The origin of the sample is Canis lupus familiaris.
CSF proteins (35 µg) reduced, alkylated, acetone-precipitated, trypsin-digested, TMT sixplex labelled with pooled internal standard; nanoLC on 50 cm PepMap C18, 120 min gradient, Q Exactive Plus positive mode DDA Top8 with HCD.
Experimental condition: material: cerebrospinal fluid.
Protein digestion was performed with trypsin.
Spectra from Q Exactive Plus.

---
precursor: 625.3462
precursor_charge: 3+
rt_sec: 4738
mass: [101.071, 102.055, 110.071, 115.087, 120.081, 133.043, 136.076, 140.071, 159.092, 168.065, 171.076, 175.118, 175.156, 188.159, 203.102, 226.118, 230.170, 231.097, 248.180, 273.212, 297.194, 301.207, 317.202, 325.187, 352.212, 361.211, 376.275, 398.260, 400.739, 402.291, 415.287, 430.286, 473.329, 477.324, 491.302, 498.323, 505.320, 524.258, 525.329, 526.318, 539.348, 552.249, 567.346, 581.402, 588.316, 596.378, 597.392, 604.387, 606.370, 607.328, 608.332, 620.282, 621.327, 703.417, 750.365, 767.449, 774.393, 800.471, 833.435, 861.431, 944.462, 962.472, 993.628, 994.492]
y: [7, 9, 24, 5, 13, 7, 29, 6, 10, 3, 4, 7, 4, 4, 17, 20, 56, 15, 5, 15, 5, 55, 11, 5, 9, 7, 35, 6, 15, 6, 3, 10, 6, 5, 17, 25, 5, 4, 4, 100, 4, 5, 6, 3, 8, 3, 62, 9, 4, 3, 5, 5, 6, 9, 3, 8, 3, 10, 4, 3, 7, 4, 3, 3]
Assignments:
376.28	y1
491.30	y2
604.39	y3
767.45	y4
993.63	y6
231.10	b2
994.49	b9
606.37	y8-18(2+)
203.10	a2
102.06	immonium E
110.07	immonium H
136.08	immonium Y
230.17	intact tag
Likeliest peptide: TEVSNNHVLIYLDK(tmt)
Posterior probability: 99%
Formula: C81[13C]4H137N20[15N]O26; Theoretical neutral mass: 1873.0148 Da; Precursor mass error: +1.0 ppm; Matched intensity: 30%; Measured neutral mass: 1873.017 Da